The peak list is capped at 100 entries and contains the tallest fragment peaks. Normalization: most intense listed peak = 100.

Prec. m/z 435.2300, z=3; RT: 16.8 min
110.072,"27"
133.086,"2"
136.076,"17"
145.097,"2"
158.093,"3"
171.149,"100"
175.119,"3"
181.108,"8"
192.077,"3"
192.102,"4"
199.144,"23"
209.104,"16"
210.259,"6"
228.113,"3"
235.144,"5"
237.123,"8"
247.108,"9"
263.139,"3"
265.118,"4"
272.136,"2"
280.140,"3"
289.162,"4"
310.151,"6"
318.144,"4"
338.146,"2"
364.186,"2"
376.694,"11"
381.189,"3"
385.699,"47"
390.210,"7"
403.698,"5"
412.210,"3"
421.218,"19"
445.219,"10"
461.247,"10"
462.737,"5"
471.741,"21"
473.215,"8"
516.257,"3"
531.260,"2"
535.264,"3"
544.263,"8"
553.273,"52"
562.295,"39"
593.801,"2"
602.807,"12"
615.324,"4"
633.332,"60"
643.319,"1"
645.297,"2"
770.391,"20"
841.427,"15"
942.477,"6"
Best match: VVYTAHATATGGR (99%)
Modifications: none
Chemical formula: C56H90N18O18
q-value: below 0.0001
From protein: Organic hydroperoxide resistance protein (ohr, Q0K4W6)
Position in protein: 6-18
Organism: Cupriavidus necator
Fragment ions:
| m/z | ion |
|---|---|
| 175.119 | y1+ |
| 289.162 | y3+ |
| 390.210 | y4+ |
| 461.247 | y5+ |
| 562.295 | y6+ |
| 633.332 | y7+ |
| 770.391 | y8+ |
| 385.699 | y8++ |
| 841.427 | y9+ |
| 421.218 | y9++ |
| 942.477 | y10+ |
| 471.741 | y10++ |
| 553.273 | y11++ |
| 602.807 | y12++ |
| 199.144 | b2+ |
| 158.093 | y1-NH3+ |
| 272.136 | y3-NH3+ |
| 615.324 | y7-H2O+ |
| 376.694 | y8-H2O++ |
| 412.210 | y9-H2O++ |
| 462.737 | y10-H2O++ |
| 544.263 | y11-H2O++ |
| 593.801 | y12-H2O++ |
| 171.149 | a2+ |
| 181.108 | int(AH-CO) |
| 209.104 | int(AH) |
| 235.144 | int(VY-CO) |
| 237.123 | int(YT-CO) |
| 247.108 | int(YT-H2O) |
| 263.139 | int(VY) |
| 265.118 | int(YT) |
| 280.140 | int(AHA) |
| 310.151 | int(TAH) |
| 364.186 | int(VYT) |
| 381.189 | int(TAHA) |
| 473.215 | int(YTAH) |
| 110.072 | imm(H) |
| 136.076 | imm(Y) |

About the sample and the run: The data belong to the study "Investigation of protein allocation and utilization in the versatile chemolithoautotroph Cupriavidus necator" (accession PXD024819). Species sampled: Cupriavidus necator H16. Sample details: strain: H16 (DSM 428); genome: GCA_000009285.2; material: whole cells; setting: chemostat steady state; medium: minimal medium, ammonium limitation (fructose carbon source); dilution rate: 0.25 per hour. Protease for the digest: trypsin. How were the spectra acquired? On Q Exactive HF, using HCD.